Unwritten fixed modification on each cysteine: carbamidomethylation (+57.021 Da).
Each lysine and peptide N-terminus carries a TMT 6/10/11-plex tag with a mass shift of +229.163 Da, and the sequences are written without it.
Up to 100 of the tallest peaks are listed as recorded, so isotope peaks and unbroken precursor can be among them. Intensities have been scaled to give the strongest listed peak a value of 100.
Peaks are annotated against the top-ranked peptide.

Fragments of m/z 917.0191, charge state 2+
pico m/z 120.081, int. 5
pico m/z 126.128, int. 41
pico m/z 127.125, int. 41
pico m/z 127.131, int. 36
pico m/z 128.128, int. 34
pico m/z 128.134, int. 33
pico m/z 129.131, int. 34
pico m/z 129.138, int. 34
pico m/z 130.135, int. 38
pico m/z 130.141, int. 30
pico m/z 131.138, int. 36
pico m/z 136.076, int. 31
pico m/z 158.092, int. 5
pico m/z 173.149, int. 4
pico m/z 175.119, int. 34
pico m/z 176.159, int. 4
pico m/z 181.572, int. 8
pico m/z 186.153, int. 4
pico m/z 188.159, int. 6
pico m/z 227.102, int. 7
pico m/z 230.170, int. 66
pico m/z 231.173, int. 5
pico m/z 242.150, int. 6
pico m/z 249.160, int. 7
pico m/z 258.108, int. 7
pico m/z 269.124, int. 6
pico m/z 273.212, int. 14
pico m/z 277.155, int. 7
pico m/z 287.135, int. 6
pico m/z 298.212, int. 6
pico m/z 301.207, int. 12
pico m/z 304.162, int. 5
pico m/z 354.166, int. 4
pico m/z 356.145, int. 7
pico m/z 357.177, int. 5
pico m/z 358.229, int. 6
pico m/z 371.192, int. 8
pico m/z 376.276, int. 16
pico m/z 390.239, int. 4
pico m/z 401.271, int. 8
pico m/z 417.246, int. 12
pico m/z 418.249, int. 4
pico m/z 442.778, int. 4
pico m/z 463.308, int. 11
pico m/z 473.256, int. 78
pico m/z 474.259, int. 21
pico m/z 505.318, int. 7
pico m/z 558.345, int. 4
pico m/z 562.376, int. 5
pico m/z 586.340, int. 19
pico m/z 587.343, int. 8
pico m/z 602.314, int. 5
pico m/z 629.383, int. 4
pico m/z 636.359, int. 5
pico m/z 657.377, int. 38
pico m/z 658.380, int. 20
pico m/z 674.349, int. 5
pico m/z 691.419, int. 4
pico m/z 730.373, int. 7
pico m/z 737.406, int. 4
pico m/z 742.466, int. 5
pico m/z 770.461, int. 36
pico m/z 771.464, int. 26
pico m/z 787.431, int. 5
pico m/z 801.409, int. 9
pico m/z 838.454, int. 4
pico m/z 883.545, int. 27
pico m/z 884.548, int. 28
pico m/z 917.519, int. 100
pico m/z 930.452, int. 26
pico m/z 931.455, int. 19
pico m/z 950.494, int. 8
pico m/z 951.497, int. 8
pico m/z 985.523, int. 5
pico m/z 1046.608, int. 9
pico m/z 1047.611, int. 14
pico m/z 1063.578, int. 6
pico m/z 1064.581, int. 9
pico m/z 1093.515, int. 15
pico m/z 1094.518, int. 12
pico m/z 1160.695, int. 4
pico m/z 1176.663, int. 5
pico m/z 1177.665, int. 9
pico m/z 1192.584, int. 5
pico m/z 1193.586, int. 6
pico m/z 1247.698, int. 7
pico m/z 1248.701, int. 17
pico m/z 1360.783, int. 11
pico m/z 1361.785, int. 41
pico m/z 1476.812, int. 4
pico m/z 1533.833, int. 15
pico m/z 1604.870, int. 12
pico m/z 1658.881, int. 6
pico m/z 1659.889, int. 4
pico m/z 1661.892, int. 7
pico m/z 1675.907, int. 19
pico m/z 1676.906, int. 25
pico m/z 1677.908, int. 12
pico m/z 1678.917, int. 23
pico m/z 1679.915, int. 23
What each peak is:
y1 +R	175.119
y2 +E	304.162
y3 +I	417.246
y5 +QE	674.349
y6 +L	787.431
y7 +Y	950.494
y8 +L	1063.578
y9 +L	1176.663
y10 +A	1247.698
y11 +I	1360.783
b1 +A	301.207
b2 +G	358.229
b3 +D	473.256
b4 +I	586.340
b5 +A	657.377
b6 +L	770.461
b7 +L	883.545
b8 +Y	1046.608
y1-NH3	158.092
y2-NH3	287.135
a1	273.212
a4	558.345
a5	629.383
a6	742.466
IAL internal	298.212
GDIA internal	357.177
LQE internal	371.192
LLY internal	390.239
imm(Y)	136.076
whole tag	230.170
reporter ion	126.128
reporter ion	127.125
reporter ion	127.131
reporter ion	128.128
reporter ion	128.134
reporter ion	129.131
reporter ion	129.138
reporter ion	130.135
reporter ion	130.141
reporter ion	131.138
whole tag 13C	231.173
y3 13C	418.249
b3 13C	474.259
b4 13C	587.343
b5 13C	658.380
b6 13C	771.464
b7 13C	884.548
y7 13C	951.497
Rank 1: AGDIALLYLQEIER
Reliability: very strong, 99%
Molecular formula: C80[13C]4H138N19[15N]O25
Explained intensity: 61%
Source protein: Tetratricopeptide repeat protein 7B (Ttc7b, E9Q6P5)
Protein positions: 179-192
Taxon: Mus musculus
Measured neutral mass: 1832.024 Da
Order taken from the database: Q10-E11

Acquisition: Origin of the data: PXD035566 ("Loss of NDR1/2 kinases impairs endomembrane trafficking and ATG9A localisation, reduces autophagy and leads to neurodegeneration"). Material from Mus musculus was analysed. Sample details: strain: C57BL/6J background; material: hippocampus; time: postnatal day 20; extract: total proteome (phospho-enrichment flow-through), high-pH reversed-phase fraction; tmt mix: 5 control and 5 Ndr1/2 double knockout hippocampi; fraction: high-pH fraction 4. enzyme=trypsin. Tandem mass spectra were obtained on Orbitrap Eclipse by means of HCD fragmentation.